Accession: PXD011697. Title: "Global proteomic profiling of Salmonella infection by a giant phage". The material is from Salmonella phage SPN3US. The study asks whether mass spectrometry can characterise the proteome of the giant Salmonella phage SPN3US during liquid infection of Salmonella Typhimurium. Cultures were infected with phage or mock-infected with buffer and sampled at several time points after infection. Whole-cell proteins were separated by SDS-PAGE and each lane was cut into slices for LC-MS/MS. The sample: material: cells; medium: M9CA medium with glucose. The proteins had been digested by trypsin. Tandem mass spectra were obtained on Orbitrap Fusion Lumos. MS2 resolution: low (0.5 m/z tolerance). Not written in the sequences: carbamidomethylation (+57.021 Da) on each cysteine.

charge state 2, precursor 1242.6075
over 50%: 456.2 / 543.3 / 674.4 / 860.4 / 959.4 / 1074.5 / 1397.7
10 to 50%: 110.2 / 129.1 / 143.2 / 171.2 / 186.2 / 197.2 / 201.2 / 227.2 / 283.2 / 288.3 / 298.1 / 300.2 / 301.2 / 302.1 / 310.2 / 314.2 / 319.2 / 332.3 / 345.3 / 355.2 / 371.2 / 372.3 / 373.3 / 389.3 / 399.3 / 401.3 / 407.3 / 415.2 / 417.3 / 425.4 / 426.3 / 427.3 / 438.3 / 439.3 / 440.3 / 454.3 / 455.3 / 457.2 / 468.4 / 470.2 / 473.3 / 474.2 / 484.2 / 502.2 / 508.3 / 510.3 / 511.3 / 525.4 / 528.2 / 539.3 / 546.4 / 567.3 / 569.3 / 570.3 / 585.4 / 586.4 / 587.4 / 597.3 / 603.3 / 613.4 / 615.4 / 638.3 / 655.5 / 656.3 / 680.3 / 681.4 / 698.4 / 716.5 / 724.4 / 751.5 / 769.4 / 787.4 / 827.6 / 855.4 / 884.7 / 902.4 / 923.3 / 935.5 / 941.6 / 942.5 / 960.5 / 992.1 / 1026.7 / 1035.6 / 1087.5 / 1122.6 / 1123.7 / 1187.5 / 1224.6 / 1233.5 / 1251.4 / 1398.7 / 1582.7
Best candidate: GIEDSLTADGKPLLDVWMSHGDK, 99%
Modified residues: none
Molecular formula: C108H170N28O37S
Mass error: +0.1 ppm
Bonds covered: 16 of 22
Measured neutral mass: 2483.200 Da
Residues the ladder does not order: G1-I2, G10-K11, P12-L13, D15-V16, G21-K23
Annotated peaks: immonium H 110.2 | y1-H2O 129.1 | a2 143.2 | b2 171.2 | b3 300.2 | y3 319.2 | b4 415.2 | y4 456.2 | y4 13C 457.2 | b5-H2O 484.2 | b5 502.2 | y5 543.3 | b6-H2O 597.3 | b6 615.4 | y6-H2O 656.3 | y6 674.4 | b7-H2O 698.4 | b7 716.5 | b8-H2O 769.4 | b8 787.4 | y7 860.4 | b9 902.4 | y17++ 935.5 | y8 or b10 959.4 | y18++ 992.1 | y19++ 1035.6 | y9 1074.5 | b11 1087.5 | y10 1187.5 | precursor-H2O++ 1233.5 | y12 1397.7 | y12 13C 1398.7 | y14 1582.7